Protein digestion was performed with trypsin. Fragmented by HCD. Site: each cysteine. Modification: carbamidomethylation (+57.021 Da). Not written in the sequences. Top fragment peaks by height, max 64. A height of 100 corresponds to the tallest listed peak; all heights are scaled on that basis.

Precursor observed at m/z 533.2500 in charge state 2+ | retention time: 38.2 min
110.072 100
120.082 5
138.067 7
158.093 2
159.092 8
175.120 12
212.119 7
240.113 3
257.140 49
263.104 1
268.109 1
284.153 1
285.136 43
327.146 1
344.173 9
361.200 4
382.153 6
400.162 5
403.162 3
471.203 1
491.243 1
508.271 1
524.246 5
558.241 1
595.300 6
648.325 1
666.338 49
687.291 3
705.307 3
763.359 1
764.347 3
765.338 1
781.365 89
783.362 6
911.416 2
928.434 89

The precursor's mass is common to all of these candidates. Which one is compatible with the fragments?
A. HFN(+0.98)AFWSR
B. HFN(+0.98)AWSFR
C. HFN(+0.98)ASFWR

Which one? C, HFN(+0.98)ASFWR. Ion types: b and y; matched: 8 for A, 8 for B and 11 for C.

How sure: confident
Peak labels:
  110.072 immonium H
  120.082 immonium F
  158.093 y1-NH3
  159.092 immonium W
  175.120 y1
  257.140 a2
  263.104 FN(+0.98) internal
  285.136 b2
  344.173 y2-NH3
  361.200 y2
  382.153 b3-H2O
  400.162 b3
  471.203 b4
  491.243 y3-NH3
  508.271 y3
  524.246 parent-H2O++
  595.300 y4
  648.325 y5-H2O
  666.338 y5
  687.291 b6-H2O
  705.307 b6
  763.359 y6-H2O
  781.365 y6
  911.416 y7-NH3
  928.434 y7